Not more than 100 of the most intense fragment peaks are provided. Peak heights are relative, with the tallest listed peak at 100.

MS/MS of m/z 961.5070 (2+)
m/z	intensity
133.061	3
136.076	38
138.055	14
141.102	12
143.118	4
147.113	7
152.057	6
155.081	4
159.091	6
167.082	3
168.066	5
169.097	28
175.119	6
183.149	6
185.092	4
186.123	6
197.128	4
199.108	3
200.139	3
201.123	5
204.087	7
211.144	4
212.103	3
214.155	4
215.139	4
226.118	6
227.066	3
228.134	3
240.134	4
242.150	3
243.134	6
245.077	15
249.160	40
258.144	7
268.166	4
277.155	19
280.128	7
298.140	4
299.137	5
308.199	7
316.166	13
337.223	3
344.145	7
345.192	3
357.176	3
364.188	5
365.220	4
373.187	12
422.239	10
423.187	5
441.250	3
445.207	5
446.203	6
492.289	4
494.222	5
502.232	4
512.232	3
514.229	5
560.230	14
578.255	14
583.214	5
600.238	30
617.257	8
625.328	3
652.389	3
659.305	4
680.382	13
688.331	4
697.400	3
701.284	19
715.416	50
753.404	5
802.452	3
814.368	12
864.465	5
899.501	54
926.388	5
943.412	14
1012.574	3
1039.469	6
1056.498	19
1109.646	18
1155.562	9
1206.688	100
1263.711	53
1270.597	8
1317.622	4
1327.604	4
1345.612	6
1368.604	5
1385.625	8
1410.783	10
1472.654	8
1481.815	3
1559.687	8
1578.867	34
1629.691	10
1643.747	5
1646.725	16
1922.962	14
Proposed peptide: EDVPAFGPPLPSPPVFQK (confident)
Calculated monoisotopic mass: 1920.9985 Da
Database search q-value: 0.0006
Taxon: Mus musculus
Matched peaks:
- y1+, 147.113
- y3+, 422.239
- y6+, 715.416
- y7+, 802.452
- y8+, 899.501
- y9+, 1012.574
- y10+, 1109.646
- y11+, 1206.688
- y12+, 1263.711
- y13+, 1410.783
- y14+, 1481.815
- y15+, 1578.867
- b2+, 245.077
- b3+, 344.145
- b5+, 512.232
- b6+, 659.305
- y2-NH3+, 258.144
- b2-H2O+, 227.066
- b4-H2O+, 423.187
- b5-H2O+, 494.222
- internal VPA, 268.166
- internal PPL, 308.199
- internal PAF, 316.166
- internal GPPL, 365.220
- internal PAFG, 373.187
- internal PPVF, 441.250

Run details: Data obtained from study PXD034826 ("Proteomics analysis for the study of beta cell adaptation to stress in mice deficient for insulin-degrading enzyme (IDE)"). Organism(s): Mus musculus. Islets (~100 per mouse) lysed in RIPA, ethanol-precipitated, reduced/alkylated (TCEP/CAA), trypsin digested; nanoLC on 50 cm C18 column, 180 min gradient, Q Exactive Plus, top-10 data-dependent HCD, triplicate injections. Conditions of this sample: strain: NOD; material: pancreatic islets. Protein digestion was performed with trypsin. Processing: isotope clusters collapsed and converted to charge 1; other peaks left as measured.